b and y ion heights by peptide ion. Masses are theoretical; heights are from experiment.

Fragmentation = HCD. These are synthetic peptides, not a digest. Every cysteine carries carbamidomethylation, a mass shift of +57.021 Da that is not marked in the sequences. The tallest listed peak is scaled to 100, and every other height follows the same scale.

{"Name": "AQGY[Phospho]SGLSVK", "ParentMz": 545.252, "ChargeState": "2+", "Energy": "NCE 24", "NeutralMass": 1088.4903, "data": [[147.113, 3, "y1"], [200.103, 37, "b2"], [246.181, 1, "y2"], [257.124, 3, "b3"], [333.213, 5, "y3"], [445.705, 3, "y8(2+)"], [500.154, 3, "b4"], [503.319, 2, "y5"], [509.734, 13, "y9(2+)"], [590.351, 7, "y6"], [757.292, 1, "b7"], [833.380, 5, "y7"], [890.402, 100, "y8"]]}

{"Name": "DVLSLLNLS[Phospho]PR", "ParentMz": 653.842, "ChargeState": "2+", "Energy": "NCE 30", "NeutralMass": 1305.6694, "data": [[215.103, 90, "b2"], [272.172, 72, "y2"], [328.187, 38, "b3"], [415.219, 41, "b4"], [439.170, 33, "y3"], [666.297, 50, "y5"], [779.381, 80, "y6"], [892.465, 57, "y7"], [979.497, 100, "y8"]]}

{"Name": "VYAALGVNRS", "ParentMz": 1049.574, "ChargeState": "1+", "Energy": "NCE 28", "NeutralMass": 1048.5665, "data": [[262.151, 12, "y2"], [263.139, 9, "b2"], [334.176, 28, "b3"], [376.194, 13, "y3"], [405.213, 52, "b4"], [518.297, 21, "b5"], [532.284, 20, "y5"], [575.319, 47, "b6"], [645.368, 11, "y6"], [674.387, 39, "b7"], [716.405, 9, "y7"], [787.442, 10, "y8"], [788.430, 9, "b8"], [944.531, 100, "b9"]]}

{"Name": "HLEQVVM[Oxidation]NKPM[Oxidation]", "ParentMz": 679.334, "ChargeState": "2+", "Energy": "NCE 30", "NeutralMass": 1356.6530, "data": [[166.053, 5, "y1"], [251.150, 79, "b2"], [263.106, 100, "y2"], [380.193, 16, "b3"], [391.201, 5, "y3"], [505.244, 9, "y4"], [508.251, 16, "b4"], [596.811, 8, "b10(2+)"], [607.320, 27, "b5"], [652.279, 11, "y5"], [706.388, 21, "b6"], [751.348, 16, "y6"], [850.416, 7, "y7"], [853.424, 9, "b7"], [967.467, 9, "b8"], [978.475, 8, "y8"], [1095.562, 19, "b9"], [1107.517, 34, "y9"], [1220.601, 7, "y10"]]}

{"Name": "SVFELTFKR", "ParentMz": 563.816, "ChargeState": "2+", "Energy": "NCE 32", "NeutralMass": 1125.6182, "data": [[175.119, 16, "y1"], [187.108, 36, "b2"], [276.169, 2, "y4(2+)"], [303.214, 5, "y2"], [332.711, 9, "y5(2+)"], [334.176, 12, "b3"], [397.232, 7, "y6(2+)"], [450.282, 13, "y3"], [463.219, 8, "b4"], [470.766, 70, "y7(2+)"], [520.300, 6, "y8(2+)"], [551.330, 46, "y4"], [664.414, 65, "y5"], [793.457, 53, "y6"], [940.525, 100, "y7"]]}

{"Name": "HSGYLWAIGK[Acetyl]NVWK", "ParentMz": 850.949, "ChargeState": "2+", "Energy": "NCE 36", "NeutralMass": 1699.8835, "data": [[147.113, 29, "y1"], [225.098, 100, "b2"], [282.120, 20, "b3"], [333.192, 67, "y2"], [432.261, 6, "y3"], [445.183, 63, "b4"], [546.303, 26, "y4"], [558.267, 35, "b5"], [744.346, 19, "b6"], [773.430, 36, "y6"], [815.383, 47, "b7"], [886.515, 21, "y7"], [928.468, 32, "b8"], [957.552, 29, "y8"], [985.489, 7, "b9"], [1143.631, 18, "y9"], [1155.595, 8, "b10"], [1256.715, 8, "y10"], [1269.637, 20, "b11"]]}

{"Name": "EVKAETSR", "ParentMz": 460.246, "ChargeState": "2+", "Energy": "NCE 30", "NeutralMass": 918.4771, "data": [[175.119, 17, "y1"], [229.118, 4, "b2"], [262.151, 6, "y2"], [346.190, 62, "y6(2+)"], [363.199, 18, "y3"], [395.725, 16, "y7(2+)"], [428.250, 4, "b4"], [492.241, 42, "y4"], [563.278, 100, "y5"], [691.373, 44, "y6"], [790.442, 1, "y7"]]}

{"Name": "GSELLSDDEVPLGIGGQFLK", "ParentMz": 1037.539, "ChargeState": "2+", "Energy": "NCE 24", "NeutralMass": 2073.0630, "data": [[147.113, 2, "y1"], [260.197, 2, "y2"], [274.103, 8, "b3"], [387.187, 15, "b4"], [407.265, 3, "y3"], [500.271, 12, "b5"], [587.304, 4, "b6"], [592.345, 3, "y5"], [649.367, 25, "y6"], [702.330, 2, "b7"], [762.451, 3, "y7"], [817.357, 3, "b8"], [819.472, 11, "y8"], [844.449, 1, "y16(2+)"], [932.556, 2, "y9"], [946.400, 8, "b9"], [1029.609, 100, "y10"], [1045.468, 22, "b10"], [1128.678, 10, "y11"], [1255.605, 2, "b12"], [1257.720, 3, "y12"], [1372.747, 5, "y13"], [1425.711, 4, "b14"], [1487.774, 6, "y14"], [1574.806, 17, "y15"], [1687.890, 3, "y16"]]}

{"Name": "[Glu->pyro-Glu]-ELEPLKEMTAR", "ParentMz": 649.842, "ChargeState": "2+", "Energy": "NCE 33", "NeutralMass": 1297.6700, "data": [[175.119, 12, "y1"], [225.123, 9, "b2"], [246.156, 3, "y2"], [347.204, 7, "y3"], [354.166, 8, "b3"], [368.195, 10, "y6(2+)"], [424.737, 5, "y7(2+)"], [451.219, 13, "b4"], [473.263, 100, "y8(2+)"], [478.244, 21, "y4"], [537.784, 3, "y9(2+)"], [564.303, 2, "b5"], [607.287, 45, "y5"], [735.382, 39, "y6"], [821.440, 3, "b7"], [848.466, 12, "y7"], [945.519, 24, "y8"]]}

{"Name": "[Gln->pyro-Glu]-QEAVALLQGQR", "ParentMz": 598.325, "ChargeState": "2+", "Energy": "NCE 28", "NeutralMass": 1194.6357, "data": [[175.119, 7, "y1"], [241.082, 3, "b2"], [301.174, 1, "y5(2+)"], [303.178, 3, "y2"], [312.119, 23, "b3"], [357.716, 2, "y6(2+)"], [360.199, 31, "y3"], [393.235, 2, "y7(2+)"], [411.187, 69, "b4"], [442.769, 2, "y8(2+)"], [482.225, 77, "b5"], [488.258, 48, "y4"], [595.309, 20, "b6"], [601.342, 86, "y5"], [708.393, 3, "b7"], [714.426, 65, "y6"], [785.463, 100, "y7"], [884.531, 3, "y8"]]}

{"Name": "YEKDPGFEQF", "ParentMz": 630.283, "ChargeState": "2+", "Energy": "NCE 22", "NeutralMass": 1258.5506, "data": [[166.086, 25, "y1"], [293.113, 61, "b2"], [294.145, 34, "y2"], [421.208, 6, "b3"], [423.187, 10, "y3"], [483.714, 22, "b8(2+)"], [536.235, 44, "b4"], [547.743, 93, "b9(2+)"], [570.256, 3, "y4"], [633.288, 4, "b5"], [690.309, 7, "b6"], [724.330, 44, "y6"], [837.378, 45, "b7"], [839.357, 16, "y7"], [966.420, 76, "b8"], [967.452, 100, "y8"], [1094.479, 27, "b9"], [1096.495, 18, "y9"]]}

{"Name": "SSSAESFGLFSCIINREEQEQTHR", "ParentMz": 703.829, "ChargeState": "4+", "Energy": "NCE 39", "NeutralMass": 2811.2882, "data": [[175.071, 21, "b2"], [175.119, 73, "y1"], [181.100, 4, "y4(3+)"], [207.116, 47, "y3(2+)"], [271.146, 3, "y4(2+)"], [312.178, 10, "y2"], [333.140, 3, "b4"], [413.226, 10, "y3"], [541.284, 21, "y4"], [606.789, 3, "y9(2+)"], [663.811, 26, "y10(2+)"], [670.327, 11, "y5"], [720.353, 61, "y11(2+)"], [753.305, 3, "b8"], [776.895, 36, "y12(2+)"], [798.385, 14, "y6"], [856.910, 47, "y13(2+)"], [900.426, 100, "y14(2+)"], [927.428, 9, "y7"], [973.961, 77, "y15(2+)"], [1030.503, 12, "y16(2+)"], [1056.470, 11, "y8"], [1059.013, 42, "y17(2+)"], [1132.547, 14, "y18(2+)"], [1176.063, 11, "y19(2+)"], [1240.585, 4, "y20(2+)"]]}

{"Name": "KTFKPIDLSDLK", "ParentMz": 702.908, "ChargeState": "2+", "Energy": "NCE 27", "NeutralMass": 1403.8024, "data": [[147.113, 16, "y1"], [260.197, 48, "y2"], [375.224, 3, "y3"], [377.218, 10, "b3"], [462.256, 3, "y4"], [505.313, 32, "b4"], [573.314, 16, "b10(2+)"], [575.340, 16, "y5"], [588.337, 3, "y10(2+)"], [629.856, 13, "b11(2+)"], [638.861, 23, "y11(2+)"], [690.367, 6, "y6"], [715.450, 3, "b6"], [830.477, 19, "b7"], [900.504, 100, "y8"], [1028.599, 16, "y9"], [1030.593, 6, "b9"], [1145.620, 39, "b10"], [1175.667, 23, "y10"], [1258.704, 13, "b11"], [1276.715, 10, "y11"]]}